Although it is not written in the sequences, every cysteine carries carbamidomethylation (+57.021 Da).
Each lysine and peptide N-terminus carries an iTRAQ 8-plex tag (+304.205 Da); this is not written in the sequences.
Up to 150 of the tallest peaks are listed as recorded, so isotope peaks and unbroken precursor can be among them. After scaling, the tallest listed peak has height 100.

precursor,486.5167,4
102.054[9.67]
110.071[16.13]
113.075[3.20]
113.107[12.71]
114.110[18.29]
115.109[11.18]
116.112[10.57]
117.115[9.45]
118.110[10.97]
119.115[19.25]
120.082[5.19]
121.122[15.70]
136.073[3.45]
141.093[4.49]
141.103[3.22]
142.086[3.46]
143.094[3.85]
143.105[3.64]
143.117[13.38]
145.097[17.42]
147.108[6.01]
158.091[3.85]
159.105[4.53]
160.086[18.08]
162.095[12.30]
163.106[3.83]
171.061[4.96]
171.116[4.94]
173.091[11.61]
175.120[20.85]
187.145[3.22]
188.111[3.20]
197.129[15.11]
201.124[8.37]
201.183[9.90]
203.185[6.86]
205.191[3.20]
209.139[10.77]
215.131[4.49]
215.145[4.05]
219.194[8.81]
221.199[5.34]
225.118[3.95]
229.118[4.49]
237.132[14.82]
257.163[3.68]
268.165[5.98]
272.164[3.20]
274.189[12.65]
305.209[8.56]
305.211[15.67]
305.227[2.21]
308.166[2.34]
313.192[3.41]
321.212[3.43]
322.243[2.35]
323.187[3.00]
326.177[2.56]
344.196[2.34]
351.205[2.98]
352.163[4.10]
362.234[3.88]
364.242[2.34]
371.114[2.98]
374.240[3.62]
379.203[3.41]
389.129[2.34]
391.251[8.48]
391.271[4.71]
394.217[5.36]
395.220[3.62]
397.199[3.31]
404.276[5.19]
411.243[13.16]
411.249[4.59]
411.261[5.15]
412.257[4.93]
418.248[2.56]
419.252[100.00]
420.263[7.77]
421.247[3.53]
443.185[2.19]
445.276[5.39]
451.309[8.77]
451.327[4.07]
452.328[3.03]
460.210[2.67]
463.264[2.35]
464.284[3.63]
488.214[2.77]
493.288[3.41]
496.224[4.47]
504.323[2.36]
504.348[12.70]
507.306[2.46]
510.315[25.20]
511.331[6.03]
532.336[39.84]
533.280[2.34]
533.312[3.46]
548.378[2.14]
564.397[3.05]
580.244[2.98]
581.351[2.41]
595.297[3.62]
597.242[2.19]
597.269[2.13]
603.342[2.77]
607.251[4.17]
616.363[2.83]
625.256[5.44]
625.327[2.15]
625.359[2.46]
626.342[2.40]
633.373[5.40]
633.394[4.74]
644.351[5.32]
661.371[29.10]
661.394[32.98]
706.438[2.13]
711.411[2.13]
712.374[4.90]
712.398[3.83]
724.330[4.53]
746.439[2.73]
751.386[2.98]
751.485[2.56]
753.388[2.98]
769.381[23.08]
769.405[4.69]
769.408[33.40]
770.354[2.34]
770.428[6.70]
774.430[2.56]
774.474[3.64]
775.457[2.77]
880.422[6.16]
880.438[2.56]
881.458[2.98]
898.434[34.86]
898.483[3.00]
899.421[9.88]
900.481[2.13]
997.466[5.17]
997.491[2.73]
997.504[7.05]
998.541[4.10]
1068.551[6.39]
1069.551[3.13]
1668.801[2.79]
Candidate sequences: {"NLELTAVEGSDVHVR": 0.99}
Mods: only the fixed ones | Formula: C76[13C]7H139N24[15N]O28 | Theoretical neutral mass: 1942.0427 Da | Precursor mass error: -2.6 ppm | Protein's organism: Mus musculus | Precursor neutral mass: 1942.038 Da
Labelled peaks: y1 +R (175.120); y2 +V (274.189); y3 +H (411.249); y4 +V (510.315); y6 +SD (712.374); y7 +G (769.405); y8 +E (898.434); y9 +V (997.504); y10 +A (1068.551); b1 +N (419.252); b2 +L (532.336); b3 +E (661.371); b4 +L (774.474); y1-NH3 (158.091); y2-NH3 (257.163); y3-NH3 (394.217); y4-NH3 (493.288); y7-H2O (751.386); y8-H2O (880.422); b3-NH3 (644.351); a2 (504.348); a3 (633.394); internal-DVH (352.163); internal-EGSD (389.129); Imm-E (102.054); Imm-H (110.071); intact tag (305.211); tag reporter (113.107); tag reporter (114.110); tag reporter (115.109); tag reporter (116.112); tag reporter (117.115); tag reporter (118.110); tag reporter (119.115); tag reporter (121.122); y10 isotope (1069.551)

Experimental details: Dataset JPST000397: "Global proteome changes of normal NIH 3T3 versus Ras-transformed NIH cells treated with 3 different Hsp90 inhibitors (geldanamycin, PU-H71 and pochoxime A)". The analysed material came from Mus musculus. Recorded for this sample: material: cultured fibroblast cells; time: 24 h treatment; medium: DMEM with 10% fetal bovine serum; mixed in run: normal NIH-3T3 and Ras-transformed NIH-3T3 cells treated with vehicle (DMSO), geldanamycin, PU-H71 or pochoxime A. The peptides come from proteins digested with trypsin. Instrument | TripleTOF 5600.